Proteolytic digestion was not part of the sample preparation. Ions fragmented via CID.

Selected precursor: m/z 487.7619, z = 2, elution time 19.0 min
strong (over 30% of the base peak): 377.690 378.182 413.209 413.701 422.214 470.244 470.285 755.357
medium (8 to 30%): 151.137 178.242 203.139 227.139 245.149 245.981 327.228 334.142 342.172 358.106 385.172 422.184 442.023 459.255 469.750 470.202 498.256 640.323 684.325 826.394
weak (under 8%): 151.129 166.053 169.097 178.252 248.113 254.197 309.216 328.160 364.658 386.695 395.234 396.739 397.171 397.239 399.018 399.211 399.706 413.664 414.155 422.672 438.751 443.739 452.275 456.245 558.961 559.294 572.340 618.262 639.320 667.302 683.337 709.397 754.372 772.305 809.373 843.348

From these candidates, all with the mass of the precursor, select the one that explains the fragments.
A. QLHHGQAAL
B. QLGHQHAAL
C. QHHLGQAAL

Answer: C (QHHLGQAAL).

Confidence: 99%
What each peak is: y_2 203.139, b_2-H2O 248.113, int. GQAA 328.160, b_6-H2O++ 342.172, b_7-H2O++ 377.690, b_7-NH3++ 378.182, b_3-H2O 385.172, b_7++ 386.695, b_8-H2O++ 413.209, b_8-NH3++ 413.701, b_8++ 422.214, y_5 459.255, b_4-H2O 498.256, y_6 572.340, b_6-H2O 683.337, b_6-NH3 684.325, y_7 709.397, b_7-H2O 754.372, b_7-NH3 755.357, b_8-NH3 826.394